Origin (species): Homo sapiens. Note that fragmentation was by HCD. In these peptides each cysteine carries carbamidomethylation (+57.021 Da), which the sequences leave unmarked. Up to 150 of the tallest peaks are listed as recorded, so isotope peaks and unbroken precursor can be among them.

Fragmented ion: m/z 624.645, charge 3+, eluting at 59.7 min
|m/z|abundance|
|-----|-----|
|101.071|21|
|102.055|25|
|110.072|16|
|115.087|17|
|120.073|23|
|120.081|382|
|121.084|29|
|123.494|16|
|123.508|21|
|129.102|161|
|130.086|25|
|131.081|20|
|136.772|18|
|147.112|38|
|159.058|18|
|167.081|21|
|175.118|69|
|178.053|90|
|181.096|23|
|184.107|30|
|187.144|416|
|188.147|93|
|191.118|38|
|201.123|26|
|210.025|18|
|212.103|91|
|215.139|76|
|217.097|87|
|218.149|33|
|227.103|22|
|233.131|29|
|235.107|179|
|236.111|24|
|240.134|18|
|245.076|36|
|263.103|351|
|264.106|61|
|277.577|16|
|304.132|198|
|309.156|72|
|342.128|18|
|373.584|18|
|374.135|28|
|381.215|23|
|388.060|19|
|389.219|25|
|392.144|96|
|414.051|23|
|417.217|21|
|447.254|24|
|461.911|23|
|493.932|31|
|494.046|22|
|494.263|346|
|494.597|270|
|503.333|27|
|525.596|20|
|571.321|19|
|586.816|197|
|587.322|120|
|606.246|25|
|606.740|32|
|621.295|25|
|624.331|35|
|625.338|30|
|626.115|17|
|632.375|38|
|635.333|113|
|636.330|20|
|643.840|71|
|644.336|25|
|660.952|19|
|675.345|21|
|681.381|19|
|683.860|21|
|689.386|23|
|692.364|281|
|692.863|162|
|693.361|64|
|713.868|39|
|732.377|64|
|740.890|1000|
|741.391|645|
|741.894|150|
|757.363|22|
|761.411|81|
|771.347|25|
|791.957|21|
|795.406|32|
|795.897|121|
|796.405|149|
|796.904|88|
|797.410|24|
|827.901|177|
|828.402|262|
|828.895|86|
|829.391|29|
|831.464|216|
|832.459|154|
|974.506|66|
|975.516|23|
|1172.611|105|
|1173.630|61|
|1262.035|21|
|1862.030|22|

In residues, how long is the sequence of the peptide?
The peptide has 16 residues.

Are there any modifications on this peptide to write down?
No, there is none to report.

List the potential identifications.
FDEPPNPTNVEESLKR (prob. 0.99)

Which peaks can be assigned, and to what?
175.118: y1; 503.333: y4; 632.375: y5; 761.411: y6; 381.215: y6^2; 974.506: y8; 1172.611: y10; 586.816: y10^2; 643.840: y11^2; 692.364: y12^2; 740.890: y13^2; 494.263: y13^3; 263.103: b2; 392.144: b3; 635.333: y11-NH3^2; 683.860: y12-NH3^2; 732.377: y13-NH3^2; 796.405: y14-H2O^2; 374.135: b3-H2O; 235.107: a2; 184.107: int. PN-CO; 201.123: int. SL; 212.103: int. PN; 227.103: int. EP; 245.076: int. DE; 309.156: int. PPN; 342.128: int. DEP; 621.295: int. PPNPTN; 102.055: imm. E; 120.081: imm. F; 121.084: imm. F M+1; 236.111: a2 M+1; 264.106: b2 M+1; 494.597: y13^3 M+1; 587.322: y10^2 M+1; 692.863: y12^2 M+1; 693.361: y12^2 M+2; 741.391: y13^2 M+1; 741.894: y13^2 M+2; 796.904: y14-H2O^2 M+1; 797.410: y14-H2O^2 M+2; 975.516: y8 M+1